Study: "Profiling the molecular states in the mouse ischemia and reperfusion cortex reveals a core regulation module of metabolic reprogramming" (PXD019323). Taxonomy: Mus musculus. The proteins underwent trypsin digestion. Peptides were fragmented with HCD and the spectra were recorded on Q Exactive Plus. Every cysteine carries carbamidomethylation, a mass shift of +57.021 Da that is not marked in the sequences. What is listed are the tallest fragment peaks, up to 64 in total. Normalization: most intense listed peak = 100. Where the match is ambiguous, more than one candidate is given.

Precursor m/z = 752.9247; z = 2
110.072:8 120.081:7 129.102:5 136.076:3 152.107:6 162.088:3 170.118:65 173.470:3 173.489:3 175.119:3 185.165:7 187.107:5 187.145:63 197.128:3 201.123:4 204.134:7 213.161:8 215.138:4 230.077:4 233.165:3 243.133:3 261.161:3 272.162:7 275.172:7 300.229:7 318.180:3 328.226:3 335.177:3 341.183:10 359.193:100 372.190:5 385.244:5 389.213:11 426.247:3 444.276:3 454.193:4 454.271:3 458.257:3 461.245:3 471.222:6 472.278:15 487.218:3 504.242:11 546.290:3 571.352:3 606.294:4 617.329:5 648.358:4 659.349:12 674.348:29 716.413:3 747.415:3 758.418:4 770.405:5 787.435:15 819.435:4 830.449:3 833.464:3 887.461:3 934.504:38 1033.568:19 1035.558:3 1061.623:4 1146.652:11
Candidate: SGK(hib)LVFLGLDNAGK 90%
Formula: C68H113N17O21 | Measured neutral mass: 1503.835 Da
Peak annotations: immonium F = 120.081, y1-H2O = 129.102, internal LV-CO = 185.165, y2-NH3 = 187.107, y2 = 204.134, internal LV = 213.161, internal DN = 230.077, internal FL-CO = 233.165, internal FL = 261.161, internal GK(hib) = 272.162, y3 = 275.172, internal K(hib)L-CO = 300.229, internal FLG = 318.180, internal K(hib)L = 328.226, b3-H2O = 341.183, b3 = 359.193, y4-NH3 = 372.190, internal GK(hib)L = 385.244, y4 = 389.213, b4-H2O = 454.271, b4 = 472.278, y5-NH3 = 487.218, y5 = 504.242, b5 = 571.352, y6 = 617.329, y7 = 674.348, y8-NH3 = 770.405, y8 = 787.435, y9 = 934.504, y10 = 1033.568, y11 = 1146.652